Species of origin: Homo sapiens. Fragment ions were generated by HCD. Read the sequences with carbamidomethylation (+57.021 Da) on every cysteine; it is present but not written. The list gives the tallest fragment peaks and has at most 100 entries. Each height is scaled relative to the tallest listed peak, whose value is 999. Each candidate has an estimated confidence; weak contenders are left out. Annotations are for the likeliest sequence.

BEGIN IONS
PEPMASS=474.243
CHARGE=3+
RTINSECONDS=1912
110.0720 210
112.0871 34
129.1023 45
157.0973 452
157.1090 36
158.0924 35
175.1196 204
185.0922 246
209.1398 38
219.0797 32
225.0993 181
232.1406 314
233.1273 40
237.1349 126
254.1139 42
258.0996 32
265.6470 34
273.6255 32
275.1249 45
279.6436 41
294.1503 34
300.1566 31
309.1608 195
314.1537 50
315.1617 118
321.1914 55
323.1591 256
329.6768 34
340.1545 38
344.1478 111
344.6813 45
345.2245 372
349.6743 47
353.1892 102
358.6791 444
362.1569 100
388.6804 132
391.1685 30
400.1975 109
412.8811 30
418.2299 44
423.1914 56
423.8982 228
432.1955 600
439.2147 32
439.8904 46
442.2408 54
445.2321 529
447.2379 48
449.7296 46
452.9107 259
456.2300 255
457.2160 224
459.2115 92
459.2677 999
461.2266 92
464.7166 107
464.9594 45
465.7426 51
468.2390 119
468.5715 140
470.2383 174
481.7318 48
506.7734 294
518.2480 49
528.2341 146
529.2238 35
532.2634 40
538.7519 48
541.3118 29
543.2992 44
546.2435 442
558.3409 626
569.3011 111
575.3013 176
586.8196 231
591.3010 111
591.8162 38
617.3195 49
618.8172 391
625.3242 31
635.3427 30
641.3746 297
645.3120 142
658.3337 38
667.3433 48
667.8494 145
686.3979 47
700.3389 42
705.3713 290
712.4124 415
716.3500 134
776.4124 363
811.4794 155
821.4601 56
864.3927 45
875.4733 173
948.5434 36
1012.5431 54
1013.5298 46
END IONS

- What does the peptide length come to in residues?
  13 residues long.

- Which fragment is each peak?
  imm. H = 110.0720; imm. R-NH3 = 112.0871; a2 = 157.0973; y1-H2O = 157.1090; y1-NH3 = 158.0924; y1 = 175.1196; b2 = 185.0922; HV-CO internal = 209.1398; AM[Oxidation] internal = 219.0797; SH internal = 225.0993; y2 = 232.1406; HV internal = 237.1349; b3-H2O = 254.1139; b5²⁺ = 273.6255; HH internal = 275.1249; b6-H2O²⁺ = 314.1537; y6-CH4SO²⁺ = 321.1914; b6²⁺ = 323.1591; SHH-H2O internal = 344.1478; y3 = 345.2245; b7-H2O²⁺ = 349.6743; y6²⁺ = 353.1892; b7²⁺ = 358.6791; SHH internal = 362.1569; b4-H2O = 391.1685; y11³⁺ = 412.8811; b8-H2O²⁺ = 423.1914; b8²⁺ = 432.1955; y4-NH3 = 442.2408; y12³⁺ = 445.2321; prec-CH4SO³⁺ = 452.9107; PSHH internal = 459.2115; y4 = 459.2677; SHHV internal = 461.2266; prec-H2O³⁺ = 468.2390; prec-NH3³⁺ = 468.5715; b9²⁺ = 481.7318; y9²⁺ = 506.7734; a5 = 518.2480; b5-H2O = 528.2341; b10²⁺ = 538.7519; y5-NH3 = 541.3118; y10-CH4SO²⁺ = 543.2992; b5 = 546.2435; y5 = 558.3409; y10²⁺ = 575.3013; y11-CH4SO²⁺ = 586.8196; a6 = 617.3195; y11²⁺ = 618.8172; y12-CH4SO²⁺ = 635.3427; y6-CH4SO = 641.3746; b6 = 645.3120; y12-H2O²⁺ = 658.3337; y12²⁺ = 667.3433; y6 = 705.3713; y7-CH4SO = 712.4124; b7 = 716.3500; y7 = 776.4124; y8-CH4SO = 811.4794; y8 = 875.4733; y9-CH4SO = 948.5434; y9 = 1012.5431

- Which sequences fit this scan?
  SPSHHVAM[Oxidation]VNLGR
Confidence: 99%